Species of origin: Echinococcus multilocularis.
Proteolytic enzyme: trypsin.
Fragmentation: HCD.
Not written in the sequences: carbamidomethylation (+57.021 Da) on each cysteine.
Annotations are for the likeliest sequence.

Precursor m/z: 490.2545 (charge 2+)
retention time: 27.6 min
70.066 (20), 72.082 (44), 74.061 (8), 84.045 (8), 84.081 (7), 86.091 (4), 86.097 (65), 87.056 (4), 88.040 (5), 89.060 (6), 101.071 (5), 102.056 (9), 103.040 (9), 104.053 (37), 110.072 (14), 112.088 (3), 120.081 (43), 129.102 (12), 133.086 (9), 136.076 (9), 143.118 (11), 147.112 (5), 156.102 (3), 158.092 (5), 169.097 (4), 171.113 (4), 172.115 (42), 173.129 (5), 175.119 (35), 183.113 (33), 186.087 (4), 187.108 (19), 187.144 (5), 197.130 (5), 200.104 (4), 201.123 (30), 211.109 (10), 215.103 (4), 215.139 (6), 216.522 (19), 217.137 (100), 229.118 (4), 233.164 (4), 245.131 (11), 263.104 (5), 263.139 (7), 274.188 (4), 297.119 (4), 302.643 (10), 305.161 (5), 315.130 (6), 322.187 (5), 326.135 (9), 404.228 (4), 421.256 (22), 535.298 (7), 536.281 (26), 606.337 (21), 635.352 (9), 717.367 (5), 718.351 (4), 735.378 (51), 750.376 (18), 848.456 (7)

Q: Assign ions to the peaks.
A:
* 72.082 = Imm-V
* 84.045 = Imm-E-H2O
* 86.097 = Imm-L/I
* 87.056 = Imm-N
* 102.056 = Imm-E
* 104.053 = Imm-M
* 112.088 = Imm-R-NH3
* 120.081 = Imm-F
* 158.092 = y1-NH3
* 175.119 = y1
* 186.087 = int AN
* 217.137 = a2
* 245.131 = b2
* 297.119 = int EAN-H2O
* 305.161 = y2-NH3
* 315.130 = int EAN
* 322.187 = y2
* 404.228 = y3-NH3
* 421.256 = y3
* 535.298 = y4
* 606.337 = y5
* 717.367 = y6-H2O
* 718.351 = y6-NH3
* 735.378 = y6
* 848.456 = y7

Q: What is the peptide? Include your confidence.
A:
#1 MIEANVFR	near certain

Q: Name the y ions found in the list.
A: y1, y2, y3, y4, y5, y6 and y7.

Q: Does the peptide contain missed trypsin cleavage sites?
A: Count: 0.

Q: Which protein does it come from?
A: Serine/threonine protein phosphatase 2A regulatory subunit (EmuJ_000543500, A0A068Y086), residues 166 to 173.

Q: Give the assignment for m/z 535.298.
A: The peak at m/z 535.298 is y4: the last 4 residues (NVFR), charge 1+.